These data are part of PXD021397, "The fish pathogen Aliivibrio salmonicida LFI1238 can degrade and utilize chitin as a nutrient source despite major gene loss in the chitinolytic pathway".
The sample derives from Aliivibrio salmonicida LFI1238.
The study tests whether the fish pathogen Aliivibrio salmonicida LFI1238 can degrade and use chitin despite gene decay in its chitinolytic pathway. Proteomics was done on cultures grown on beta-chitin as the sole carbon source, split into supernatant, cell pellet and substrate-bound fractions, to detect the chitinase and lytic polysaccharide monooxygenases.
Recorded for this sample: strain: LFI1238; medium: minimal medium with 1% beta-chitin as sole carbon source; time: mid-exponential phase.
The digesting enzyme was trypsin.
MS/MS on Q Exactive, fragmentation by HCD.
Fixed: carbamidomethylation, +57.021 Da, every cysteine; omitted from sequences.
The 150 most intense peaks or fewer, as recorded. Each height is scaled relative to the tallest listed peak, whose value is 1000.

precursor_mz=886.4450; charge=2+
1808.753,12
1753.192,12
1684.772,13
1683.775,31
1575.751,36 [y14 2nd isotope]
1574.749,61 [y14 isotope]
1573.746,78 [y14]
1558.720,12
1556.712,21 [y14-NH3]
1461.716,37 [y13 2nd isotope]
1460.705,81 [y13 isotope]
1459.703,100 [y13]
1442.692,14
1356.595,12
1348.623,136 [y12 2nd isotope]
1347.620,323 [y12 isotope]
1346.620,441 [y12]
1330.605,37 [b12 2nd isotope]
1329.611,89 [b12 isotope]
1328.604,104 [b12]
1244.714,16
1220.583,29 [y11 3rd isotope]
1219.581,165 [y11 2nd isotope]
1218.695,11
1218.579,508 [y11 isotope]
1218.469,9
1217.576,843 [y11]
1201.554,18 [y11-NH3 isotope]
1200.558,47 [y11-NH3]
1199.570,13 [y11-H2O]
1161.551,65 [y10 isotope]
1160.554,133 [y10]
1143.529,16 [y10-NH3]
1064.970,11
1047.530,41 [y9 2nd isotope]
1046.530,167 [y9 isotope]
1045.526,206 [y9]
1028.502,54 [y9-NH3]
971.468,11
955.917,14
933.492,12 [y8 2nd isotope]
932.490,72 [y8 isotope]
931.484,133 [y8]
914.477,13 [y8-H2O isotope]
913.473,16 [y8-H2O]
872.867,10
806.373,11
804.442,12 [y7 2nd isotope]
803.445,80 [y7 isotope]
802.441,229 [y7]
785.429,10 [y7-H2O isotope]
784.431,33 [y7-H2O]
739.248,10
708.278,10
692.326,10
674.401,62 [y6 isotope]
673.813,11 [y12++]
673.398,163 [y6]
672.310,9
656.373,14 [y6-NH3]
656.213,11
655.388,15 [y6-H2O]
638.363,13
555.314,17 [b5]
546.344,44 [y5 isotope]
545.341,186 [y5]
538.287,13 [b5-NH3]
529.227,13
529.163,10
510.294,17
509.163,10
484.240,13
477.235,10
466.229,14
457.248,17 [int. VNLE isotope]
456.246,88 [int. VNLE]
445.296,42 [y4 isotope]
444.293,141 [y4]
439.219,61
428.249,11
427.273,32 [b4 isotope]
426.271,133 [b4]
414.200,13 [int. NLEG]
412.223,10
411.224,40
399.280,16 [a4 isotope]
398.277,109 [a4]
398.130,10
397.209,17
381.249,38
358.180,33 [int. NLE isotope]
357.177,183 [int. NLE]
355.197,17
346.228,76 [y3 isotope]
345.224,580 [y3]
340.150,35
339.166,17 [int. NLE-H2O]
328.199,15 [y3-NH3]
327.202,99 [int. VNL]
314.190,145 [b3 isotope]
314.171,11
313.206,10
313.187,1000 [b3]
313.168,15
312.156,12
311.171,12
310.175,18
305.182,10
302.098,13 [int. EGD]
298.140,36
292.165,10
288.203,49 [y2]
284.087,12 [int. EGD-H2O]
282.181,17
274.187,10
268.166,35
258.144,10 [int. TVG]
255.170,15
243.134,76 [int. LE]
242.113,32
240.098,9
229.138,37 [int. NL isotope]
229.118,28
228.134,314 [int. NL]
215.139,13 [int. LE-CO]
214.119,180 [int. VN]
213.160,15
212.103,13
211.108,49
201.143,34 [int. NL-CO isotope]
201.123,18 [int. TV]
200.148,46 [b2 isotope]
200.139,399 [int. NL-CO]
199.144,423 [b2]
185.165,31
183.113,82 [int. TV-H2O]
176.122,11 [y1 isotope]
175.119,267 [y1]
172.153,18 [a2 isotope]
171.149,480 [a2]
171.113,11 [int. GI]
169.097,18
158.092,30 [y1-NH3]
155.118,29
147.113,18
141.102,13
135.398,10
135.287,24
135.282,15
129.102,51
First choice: VVNLEGDNEEQTVGIR - high
Mods: none
Formula: C73H122N22O29
Calculated monoisotopic mass: 1770.8748 Da
Bond coverage: 14 of 15
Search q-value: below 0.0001
Neutral mass: 1770.875 Da
Stretches of unproven order: none